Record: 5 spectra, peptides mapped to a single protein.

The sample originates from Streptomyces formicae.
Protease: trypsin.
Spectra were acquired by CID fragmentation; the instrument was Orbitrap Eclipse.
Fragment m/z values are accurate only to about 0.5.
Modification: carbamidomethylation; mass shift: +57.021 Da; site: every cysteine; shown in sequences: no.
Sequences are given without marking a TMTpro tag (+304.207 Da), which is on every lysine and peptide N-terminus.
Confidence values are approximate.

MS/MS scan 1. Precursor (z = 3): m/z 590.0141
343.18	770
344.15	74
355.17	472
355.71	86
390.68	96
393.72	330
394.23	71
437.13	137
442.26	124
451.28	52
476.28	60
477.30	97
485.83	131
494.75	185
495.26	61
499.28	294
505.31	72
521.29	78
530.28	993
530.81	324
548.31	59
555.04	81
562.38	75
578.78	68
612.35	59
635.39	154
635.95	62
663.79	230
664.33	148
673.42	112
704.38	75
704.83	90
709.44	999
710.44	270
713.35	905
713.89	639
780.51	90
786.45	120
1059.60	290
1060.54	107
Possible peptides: {"LSPALSDAPIGVPAR": 0.99}
Marked peaks:
343.18	770	y(3)
344.15	74	?
355.17	472	y(7)++
355.71	86	?
390.68	96	y(8)++
393.72	330	b(5)++
394.23	71	?
437.13	137	?
442.26	124	y(4)
451.28	52	?
476.28	60	?
477.30	97	a(2)
485.83	131	b(7)-H2O++
494.75	185	b(7)++
495.26	61	?
499.28	294	y(5)
505.31	72	b(2)
521.29	78	b(8)-H2O++
530.28	993	b(8)++
530.81	324	?
548.31	59	y(11)++
555.04	81	?
562.38	75	?
578.78	68	b(9)++
612.35	59	y(6)
635.39	154	b(10)++
635.95	62	?
663.79	230	b(11)++
664.33	148	?
673.42	112	b(4)
704.38	75	b(12)-H2O++
704.83	90	?
709.44	999	y(7)
710.44	270	y(7) M+1
713.35	905	b(12)++
713.89	639	?
780.51	90	y(8)
786.45	120	b(5)
1059.60	290	b(8)
1060.54	107	b(8) M+1

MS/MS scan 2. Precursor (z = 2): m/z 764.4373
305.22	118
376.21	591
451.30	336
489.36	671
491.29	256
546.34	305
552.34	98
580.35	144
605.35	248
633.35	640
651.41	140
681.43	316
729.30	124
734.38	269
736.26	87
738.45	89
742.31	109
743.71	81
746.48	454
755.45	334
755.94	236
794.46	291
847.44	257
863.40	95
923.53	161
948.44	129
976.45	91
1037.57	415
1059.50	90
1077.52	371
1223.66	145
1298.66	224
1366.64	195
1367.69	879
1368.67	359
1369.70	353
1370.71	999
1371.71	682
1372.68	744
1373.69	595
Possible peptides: {"WNELTEK": 0.99}
Marked peaks:
305.22	118	?
376.21	591	?
451.30	336	y(1)
489.36	671	?
491.29	256	b(1)
546.34	305	?
552.34	98	?
580.35	144	y(2)
605.35	248	b(2)
633.35	640	?
651.41	140	?
681.43	316	y(3)
729.30	124	?
734.38	269	b(3)
736.26	87	?
738.45	89	?
742.31	109	?
743.71	81	?
746.48	454	?
755.45	334	precursor-H2O++
755.94	236	?
794.46	291	y(4)
847.44	257	b(4)
863.40	95	?
923.53	161	y(5)
948.44	129	b(5)
976.45	91	?
1037.57	415	y(6)
1059.50	90	b(6)-H2O
1077.52	371	b(6)
1223.66	145	?
1298.66	224	?
1366.64	195	?
1367.69	879	?
1368.67	359	?
1369.70	353	?
1370.71	999	?
1371.71	682	?
1372.68	744	?
1373.69	595	?

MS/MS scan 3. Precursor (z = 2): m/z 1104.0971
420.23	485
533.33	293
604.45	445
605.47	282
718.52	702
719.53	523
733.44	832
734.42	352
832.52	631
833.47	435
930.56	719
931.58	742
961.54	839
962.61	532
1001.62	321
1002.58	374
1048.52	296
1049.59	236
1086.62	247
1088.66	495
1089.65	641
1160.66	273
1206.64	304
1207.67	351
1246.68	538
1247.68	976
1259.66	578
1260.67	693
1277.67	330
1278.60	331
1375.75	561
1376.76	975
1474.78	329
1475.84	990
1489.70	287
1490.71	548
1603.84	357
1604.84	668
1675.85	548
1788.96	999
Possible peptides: {"DLAEVESASAPDIFVALR": 0.99}
Marked peaks:
420.23	485	b(1)
533.33	293	b(2)
604.45	445	b(3)
605.47	282	?
718.52	702	y(6)
719.53	523	?
733.44	832	b(4)
734.42	352	b(4) M+1
832.52	631	b(5)
833.47	435	?
930.56	719	y(8)
931.58	742	?
961.54	839	b(6)
962.61	532	b(6) M+1
1001.62	321	y(9)
1002.58	374	?
1048.52	296	b(7)
1049.59	236	b(7) M+1
1086.62	247	?
1088.66	495	y(10)
1089.65	641	?
1160.66	273	?
1206.64	304	b(9)
1207.67	351	?
1246.68	538	y(12)
1247.68	976	?
1259.66	578	b(10)-H2O
1260.67	693	?
1277.67	330	b(10)
1278.60	331	b(10) M+1
1375.75	561	y(13)
1376.76	975	?
1474.78	329	y(14)
1475.84	990	?
1489.70	287	b(12)
1490.71	548	?
1603.84	357	y(15)
1604.84	668	?
1675.85	548	?
1788.96	999	?

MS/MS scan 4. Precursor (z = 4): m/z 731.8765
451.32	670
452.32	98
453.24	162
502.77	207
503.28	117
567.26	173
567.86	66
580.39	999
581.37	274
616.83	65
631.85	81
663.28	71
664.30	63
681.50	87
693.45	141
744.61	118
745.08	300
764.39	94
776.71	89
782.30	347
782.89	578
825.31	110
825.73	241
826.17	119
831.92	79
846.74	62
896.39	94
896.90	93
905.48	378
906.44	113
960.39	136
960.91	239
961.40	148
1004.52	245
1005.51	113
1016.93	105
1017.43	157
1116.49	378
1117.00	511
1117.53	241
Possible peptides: {"NEDLEVEEDDAENLLQALEK": 0.99}
Marked peaks:
451.32	670	y(1)
452.32	98	y(1) M+1
453.24	162	?
502.77	207	?
503.28	117	?
567.26	173	?
567.86	66	?
580.39	999	y(2)
581.37	274	y(2) M+1
616.83	65	y(8)++
631.85	81	?
663.28	71	b(3)
664.30	63	?
681.50	87	y(9)++
693.45	141	y(3)
744.61	118	?
745.08	300	?
764.39	94	y(4)
776.71	89	?
782.30	347	b(11)++
782.89	578	?
825.31	110	?
825.73	241	?
826.17	119	?
831.92	79	y(12)++
846.74	62	b(12)++
896.39	94	y(13)++
896.90	93	?
905.48	378	b(5)
906.44	113	b(5) M+1
960.39	136	b(14)++
960.91	239	?
961.40	148	y(14)++
1004.52	245	b(6)
1005.51	113	b(6) M+1
1016.93	105	b(15)++
1017.43	157	?
1116.49	378	?
1117.00	511	b(17)++
1117.53	241	?

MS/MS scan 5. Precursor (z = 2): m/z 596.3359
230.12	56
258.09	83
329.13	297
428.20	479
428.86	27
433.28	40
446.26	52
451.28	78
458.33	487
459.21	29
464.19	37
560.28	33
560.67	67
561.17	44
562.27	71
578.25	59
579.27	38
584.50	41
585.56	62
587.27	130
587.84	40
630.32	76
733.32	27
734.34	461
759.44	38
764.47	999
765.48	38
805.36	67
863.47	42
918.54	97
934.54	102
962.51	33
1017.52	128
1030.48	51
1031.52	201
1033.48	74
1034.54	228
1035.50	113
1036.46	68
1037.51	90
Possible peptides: {"QEGDALVR": 0.99}
Marked peaks:
230.12	56	?
258.09	83	?
329.13	297	?
428.20	479	?
428.86	27	?
433.28	40	b(1)
446.26	52	?
451.28	78	?
458.33	487	y(4)
459.21	29	y(4) M+1
464.19	37	?
560.28	33	?
560.67	67	?
561.17	44	?
562.27	71	b(2)
578.25	59	?
579.27	38	?
584.50	41	?
585.56	62	?
587.27	130	precursor-H2O++
587.84	40	?
630.32	76	y(6)
733.32	27	?
734.34	461	b(4)
759.44	38	y(7)
764.47	999	?
765.48	38	?
805.36	67	b(5)
863.47	42	?
918.54	97	b(6)
934.54	102	?
962.51	33	?
1017.52	128	b(7)
1030.48	51	?
1031.52	201	?
1033.48	74	?
1034.54	228	?
1035.50	113	?
1036.46	68	?
1037.51	90	?

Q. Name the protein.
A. Polyphosphate kinase (ppk, A0A291QBH5).

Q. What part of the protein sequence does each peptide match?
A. LSPALSDAPIGVPAR (17-31), WNELTEK (207-213), NEDLEVEEDDAENLLQALEK (318-337), DLAEVESASAPDIFVALR (410-427), QEGDALVR (535-542).

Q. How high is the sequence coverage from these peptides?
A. 68 of 783 residues covered (9%).